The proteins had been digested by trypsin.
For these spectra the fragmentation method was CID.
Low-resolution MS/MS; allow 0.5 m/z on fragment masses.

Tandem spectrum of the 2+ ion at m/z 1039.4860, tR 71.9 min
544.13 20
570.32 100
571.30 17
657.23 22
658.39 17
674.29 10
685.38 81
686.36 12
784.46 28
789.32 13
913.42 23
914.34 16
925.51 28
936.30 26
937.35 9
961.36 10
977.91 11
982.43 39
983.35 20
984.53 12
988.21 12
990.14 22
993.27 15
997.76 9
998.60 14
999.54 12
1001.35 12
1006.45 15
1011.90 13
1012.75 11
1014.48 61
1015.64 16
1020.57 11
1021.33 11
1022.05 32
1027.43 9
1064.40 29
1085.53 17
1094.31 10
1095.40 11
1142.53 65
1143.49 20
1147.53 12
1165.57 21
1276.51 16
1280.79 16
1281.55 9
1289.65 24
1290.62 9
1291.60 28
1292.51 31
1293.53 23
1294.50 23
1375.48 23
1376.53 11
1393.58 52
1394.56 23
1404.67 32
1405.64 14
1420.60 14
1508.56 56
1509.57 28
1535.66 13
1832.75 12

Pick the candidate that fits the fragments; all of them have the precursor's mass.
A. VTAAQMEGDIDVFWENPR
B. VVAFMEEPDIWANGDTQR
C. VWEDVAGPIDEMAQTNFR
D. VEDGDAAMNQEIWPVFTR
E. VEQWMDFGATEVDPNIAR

E.

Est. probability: 0.99
Peak identities:
ion	m/z
y5	570.32
y6	685.38
y11	1142.53
y9	1014.48
b13	1508.56
b12	1393.58
y13	1404.67
b9	1064.40
y16++	925.51
y7	784.46
b13 M+1	1509.57
b7	936.30
y12	1289.65
y8	913.42
b12 M+1	1394.56
b12-H2O	1375.48
b5-NH3	657.23
y17++	990.14
b10	1165.57
y11 M+1	1143.49
y10	1085.53
y5 M+1	571.30
b11-H2O	1276.51
y9 M+1	1015.64
y8 M+1	914.34
b8	993.27
y13 M+1	1405.64
y14	1535.66
b6	789.32
y6 M+1	686.36
b16	1832.75
b10-H2O	1147.53
b5	674.29
b7 M+1	937.35
y12 M+1	1290.62